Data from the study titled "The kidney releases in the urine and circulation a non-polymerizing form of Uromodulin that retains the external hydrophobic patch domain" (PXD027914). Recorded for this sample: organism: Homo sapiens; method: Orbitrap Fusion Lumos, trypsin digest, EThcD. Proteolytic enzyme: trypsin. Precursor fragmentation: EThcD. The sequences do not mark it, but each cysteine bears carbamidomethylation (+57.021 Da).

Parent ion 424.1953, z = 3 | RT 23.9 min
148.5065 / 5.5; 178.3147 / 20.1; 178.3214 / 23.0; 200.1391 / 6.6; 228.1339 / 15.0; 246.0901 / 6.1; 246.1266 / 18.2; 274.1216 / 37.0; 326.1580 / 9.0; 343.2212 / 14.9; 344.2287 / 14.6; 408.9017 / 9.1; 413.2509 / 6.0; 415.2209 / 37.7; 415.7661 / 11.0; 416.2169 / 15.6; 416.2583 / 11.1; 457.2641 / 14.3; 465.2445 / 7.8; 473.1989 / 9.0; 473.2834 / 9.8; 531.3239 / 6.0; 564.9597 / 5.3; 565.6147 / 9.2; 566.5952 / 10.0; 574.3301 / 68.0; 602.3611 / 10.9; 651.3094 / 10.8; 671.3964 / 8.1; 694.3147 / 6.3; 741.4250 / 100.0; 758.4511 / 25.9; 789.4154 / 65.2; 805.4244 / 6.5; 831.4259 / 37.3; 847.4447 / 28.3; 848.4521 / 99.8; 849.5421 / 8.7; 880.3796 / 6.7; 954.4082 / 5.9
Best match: KGDDGFGEGNFK (0.90)
Bonds covered: 6 of 11 | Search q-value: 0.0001
Annotated peaks:
326.1580 y6^2+
465.2445 y4
473.1989 b5
651.3094 y6
694.3147 c7
880.3796 c9
954.4082 z9